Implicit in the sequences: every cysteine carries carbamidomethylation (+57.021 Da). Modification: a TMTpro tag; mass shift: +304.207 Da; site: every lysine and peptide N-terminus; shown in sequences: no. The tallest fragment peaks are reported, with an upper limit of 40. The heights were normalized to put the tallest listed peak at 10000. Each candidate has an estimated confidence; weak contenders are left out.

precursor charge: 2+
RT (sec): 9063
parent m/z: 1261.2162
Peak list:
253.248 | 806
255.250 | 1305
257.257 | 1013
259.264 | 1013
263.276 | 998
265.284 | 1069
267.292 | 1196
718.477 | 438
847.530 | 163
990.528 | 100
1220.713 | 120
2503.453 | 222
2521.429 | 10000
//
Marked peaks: 718.48 is y4, 847.53 is y5, 990.53 is b6, 1220.71 is y8, 2521.43 is parent
Call: INAWNSPTLPIYEPGLK
Confidence: 90%
Error: -2.3 ppm | Intensity explained: 59% | Cleavages seen: 4 of 16 | Neutral mass: 2520.418 Da

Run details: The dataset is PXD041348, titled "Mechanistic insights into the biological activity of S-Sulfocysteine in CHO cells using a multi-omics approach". The sample was obtained from Cricetulus griseus. Sample conditions: run type: fraction series; strain: CHO-K1 GS; material: cells; extract: tryptic peptides, high pH reversed-phase fraction; fraction: fraction 4. Proteins were cut into peptides with trypsin. Instrument for these spectra: timsTOF Pro.